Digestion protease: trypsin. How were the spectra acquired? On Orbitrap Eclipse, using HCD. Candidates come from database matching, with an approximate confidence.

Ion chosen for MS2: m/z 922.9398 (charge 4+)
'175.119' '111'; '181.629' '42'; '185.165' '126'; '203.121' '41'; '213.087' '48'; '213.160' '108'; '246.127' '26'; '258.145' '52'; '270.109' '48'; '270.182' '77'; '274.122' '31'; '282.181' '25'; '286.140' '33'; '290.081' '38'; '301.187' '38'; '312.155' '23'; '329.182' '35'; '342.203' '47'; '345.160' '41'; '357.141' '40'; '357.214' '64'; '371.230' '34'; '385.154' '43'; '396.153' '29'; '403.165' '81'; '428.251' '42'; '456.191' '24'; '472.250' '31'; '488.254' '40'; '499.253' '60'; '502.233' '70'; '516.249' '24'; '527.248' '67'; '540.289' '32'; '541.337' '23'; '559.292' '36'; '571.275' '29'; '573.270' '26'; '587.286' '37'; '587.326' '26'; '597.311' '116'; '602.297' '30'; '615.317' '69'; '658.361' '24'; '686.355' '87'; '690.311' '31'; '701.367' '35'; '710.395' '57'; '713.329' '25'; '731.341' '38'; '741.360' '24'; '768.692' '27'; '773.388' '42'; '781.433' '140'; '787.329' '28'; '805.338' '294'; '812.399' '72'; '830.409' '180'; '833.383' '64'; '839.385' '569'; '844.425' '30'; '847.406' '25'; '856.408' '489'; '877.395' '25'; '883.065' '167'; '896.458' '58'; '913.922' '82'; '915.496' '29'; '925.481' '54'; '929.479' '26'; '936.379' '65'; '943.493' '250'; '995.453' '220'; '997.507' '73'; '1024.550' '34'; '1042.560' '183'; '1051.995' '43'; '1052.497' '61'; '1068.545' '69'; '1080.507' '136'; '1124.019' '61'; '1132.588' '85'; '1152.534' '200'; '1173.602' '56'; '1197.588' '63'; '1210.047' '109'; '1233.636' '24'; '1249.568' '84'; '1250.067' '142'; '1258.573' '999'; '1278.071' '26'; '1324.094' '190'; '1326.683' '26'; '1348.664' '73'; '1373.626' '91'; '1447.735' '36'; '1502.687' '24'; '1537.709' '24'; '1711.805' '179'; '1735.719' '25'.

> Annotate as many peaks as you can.
y1: 175.12
a2: 185.17
internal-PD: 213.09
b2: 213.16
internal-C[Carbamidomethyl]L-CO: 246.13
internal-EK: 258.15
internal-PDG: 270.11
internal-GIV: 270.18
internal-C[Carbamidomethyl]L: 274.12
internal-EC[Carbamidomethyl]: 290.08
internal-KEA: 329.18
b3: 342.20
internal-C[Carbamidomethyl]LA: 345.16
internal-PDGS: 357.14
internal-SGIV: 357.21
internal-LEC[Carbamidomethyl]-H2O: 385.15
internal-LEC[Carbamidomethyl]: 403.17
y9^2: 499.25
b4: 502.23
internal-LEC[Carbamidomethyl]L: 516.25
internal-PDGSGI: 527.25
y4: 540.29
y15^3: 571.28
a5: 587.33
y5: 597.31
b5: 615.32
a6: 658.36
b6: 686.36
y6: 710.40
y21^3: 768.69
b7: 773.39
y7: 781.43
b8-H2O: 812.40
b8: 830.41
y23^3: 839.39
y15-H2O^2: 847.41
y15^2: 856.41
y24^3: 883.07
y8: 896.46
y16^2: 913.92
a9: 915.50
b9-H2O: 925.48
b9: 943.49
y17^2: 995.45
y9: 997.51
b10-H2O: 1024.55
b10: 1042.56
y18^2: 1052.00
y18^2 13C: 1052.50
y10: 1068.55
y19^2: 1080.51
y20^2: 1124.02
y21^2: 1152.53
b11: 1173.60
y11: 1197.59
y22^2: 1210.05
y23-H2O^2: 1249.57
y23-NH3^2: 1250.07
y23^2: 1258.57
y24^2: 1324.09
y25^2: 1373.63
y29^2: 1537.71
y15: 1711.81

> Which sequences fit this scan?
VLEC[Carbamidomethyl]LASGIVMPDGSGIYDPC[Carbamidomethyl]EKEATDAIGHLDR
P(correct): 99%

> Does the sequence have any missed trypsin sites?
Yes, 1: after K23.

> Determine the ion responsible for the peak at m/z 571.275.
m/z 571.275 is assigned as y15^3, that is, the last 15 residues (PCEKEATDAIGHLDR), charge 3+.

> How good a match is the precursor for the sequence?
Using the theoretical m/z of 922.9377, one obtains an error of +2.2 ppm.

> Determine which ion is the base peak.
The peak at m/z 1258.573 comes from y23^2, that is, the last 23 residues (PDGSGIYDPCEKEATDAIGHLDR), charge 2+.